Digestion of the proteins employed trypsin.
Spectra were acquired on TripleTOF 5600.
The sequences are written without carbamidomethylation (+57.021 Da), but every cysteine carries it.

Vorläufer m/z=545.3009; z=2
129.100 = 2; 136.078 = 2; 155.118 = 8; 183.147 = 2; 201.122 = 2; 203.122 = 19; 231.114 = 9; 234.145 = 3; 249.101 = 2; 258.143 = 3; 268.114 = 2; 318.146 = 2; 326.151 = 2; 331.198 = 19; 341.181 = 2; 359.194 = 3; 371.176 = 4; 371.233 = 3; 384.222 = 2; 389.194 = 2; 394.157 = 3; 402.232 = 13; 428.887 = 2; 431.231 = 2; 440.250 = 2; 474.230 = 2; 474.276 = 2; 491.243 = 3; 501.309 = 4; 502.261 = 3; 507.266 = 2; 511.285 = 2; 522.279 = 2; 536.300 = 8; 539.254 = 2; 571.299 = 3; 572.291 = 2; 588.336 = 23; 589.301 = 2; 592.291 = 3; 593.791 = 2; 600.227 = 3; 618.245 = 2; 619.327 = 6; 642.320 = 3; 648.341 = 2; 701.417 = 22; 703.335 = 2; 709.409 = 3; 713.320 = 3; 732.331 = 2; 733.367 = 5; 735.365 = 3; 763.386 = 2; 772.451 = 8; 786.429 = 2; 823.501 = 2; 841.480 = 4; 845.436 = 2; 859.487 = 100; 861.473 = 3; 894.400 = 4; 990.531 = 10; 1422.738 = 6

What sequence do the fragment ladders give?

The 2+ precursor ion, m/z 545.3009, has neutral mass 1088.587 Da.

y series read C-terminus first; origin at water plus a proton (19.018):
y2 234.145: +215.127 = a gap that may be K + S (this step gives no order)
y3 331.198: +97.053 = P
y4 402.232: +71.034 = A
y5 501.309: +99.077 = V
y6 588.336: +87.027 = S
y7 701.417: +113.081 = L/I
y8 772.451: +71.034 = A
y9 859.487: +87.036 = S
y10 990.531: +131.044 = M
Gap from the last y ion to MH+: 99.06 = V

b ladder (N-terminus first), start = proton (1.007):
b2 231.114: +230.107 = a gap that may be E + T, or M + V (this step gives no order)
b3 318.146: +87.032 = S
b5 502.261: +184.115 = a gap that may be A + L/I (this step gives no order)
b6 589.301: +87.040 = S

Together the steps give VMSALSVAP<gap 215.127>, with each open stretch written as its mass. L stands for leucine or isoleucine, which have the same mass.

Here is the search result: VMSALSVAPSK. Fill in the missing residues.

215.127 Da is SK, whose residues add up to 215.127.
The whole peptide comes to 1088.590 Da, against 1088.587 measured.

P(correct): 99%
Marked peaks: y9 (859.487), y6 (588.336), y7 (701.417), a2 (203.122), y3 (331.198), y4 (402.232), y10 (990.531), b2 (231.114), y8 (772.451), precursor-H2O++ (536.300), y5 (501.309), y9-H2O (841.480), b4-H2O (371.176), b5 (502.261), b6-H2O (571.299), y2 (234.145), internal SALS (359.194), internal SVA (258.143), a5 (474.276), b3 (318.146), y4-H2O (384.222), b6 (589.301), internal LS (201.122)